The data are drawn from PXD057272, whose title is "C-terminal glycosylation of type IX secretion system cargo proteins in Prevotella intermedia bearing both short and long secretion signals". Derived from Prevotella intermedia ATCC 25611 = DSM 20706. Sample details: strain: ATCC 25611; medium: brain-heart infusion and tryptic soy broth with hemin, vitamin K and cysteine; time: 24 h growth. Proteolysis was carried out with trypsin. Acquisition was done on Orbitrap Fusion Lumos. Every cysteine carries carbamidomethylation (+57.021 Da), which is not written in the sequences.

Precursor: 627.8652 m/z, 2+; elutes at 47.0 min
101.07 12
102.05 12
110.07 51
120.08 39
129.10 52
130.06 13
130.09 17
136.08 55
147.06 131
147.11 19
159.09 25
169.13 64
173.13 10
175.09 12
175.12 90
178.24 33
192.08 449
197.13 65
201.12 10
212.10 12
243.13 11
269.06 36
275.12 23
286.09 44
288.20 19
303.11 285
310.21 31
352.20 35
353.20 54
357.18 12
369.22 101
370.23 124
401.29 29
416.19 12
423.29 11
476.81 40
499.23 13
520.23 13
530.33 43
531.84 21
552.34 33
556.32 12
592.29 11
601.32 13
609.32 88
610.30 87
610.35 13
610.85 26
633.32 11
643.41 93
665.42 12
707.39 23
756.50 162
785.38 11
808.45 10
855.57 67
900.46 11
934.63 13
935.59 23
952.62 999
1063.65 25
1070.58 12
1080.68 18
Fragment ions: y1 = 175.12, y2 = 288.20, y3 = 401.29, y4 = 530.33, y5 = 643.41, y6 = 756.50, y7 = 855.57, y8 = 952.62, y8^2+ = 476.81, y9 = 1080.68, b2 = 303.11, b4 = 499.23, y8-17 = 935.59, y9-17 = 1063.65, y9-18^2+ = 531.84, b2-17 = 286.09, b6-18 = 707.39, a1 = 147.06, a2 = 275.12, PV-28 internal = 169.13, PV internal = 197.13, LE internal = 243.13, PVL internal = 310.21, PVLL internal = 423.29, PVLLE internal = 552.34, PVLLEI internal = 665.42, imm Q = 101.07, imm E = 102.05
Peptide call: [Carbamyl]-MQPVLLEIIR [80%]; else other [20%]